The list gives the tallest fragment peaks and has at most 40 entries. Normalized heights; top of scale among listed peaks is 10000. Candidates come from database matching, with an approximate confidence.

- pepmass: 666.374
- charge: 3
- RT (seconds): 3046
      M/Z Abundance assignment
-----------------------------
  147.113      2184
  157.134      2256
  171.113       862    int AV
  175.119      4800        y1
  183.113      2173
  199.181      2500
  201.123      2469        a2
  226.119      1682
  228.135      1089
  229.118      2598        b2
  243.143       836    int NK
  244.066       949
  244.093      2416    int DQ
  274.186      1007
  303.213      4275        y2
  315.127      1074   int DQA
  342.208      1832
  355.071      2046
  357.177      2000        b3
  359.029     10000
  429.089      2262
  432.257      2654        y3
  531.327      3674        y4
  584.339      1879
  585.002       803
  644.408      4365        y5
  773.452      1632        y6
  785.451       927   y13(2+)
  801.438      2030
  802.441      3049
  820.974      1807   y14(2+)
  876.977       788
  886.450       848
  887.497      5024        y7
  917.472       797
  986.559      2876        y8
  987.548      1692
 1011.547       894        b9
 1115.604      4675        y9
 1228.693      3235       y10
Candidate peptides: {"LDQAVNKLEVNELVEKR": "99%"}
Modifications: none; Formula: C86H149N25O29; Monoisotopic mass: 1996.0953 Da; Observed mass: 1996.100 Da

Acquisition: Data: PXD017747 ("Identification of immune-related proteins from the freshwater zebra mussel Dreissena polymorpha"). Derived from Dreissena polymorpha. The enzyme used for digestion was trypsin. Source instrument: Q Exactive HF.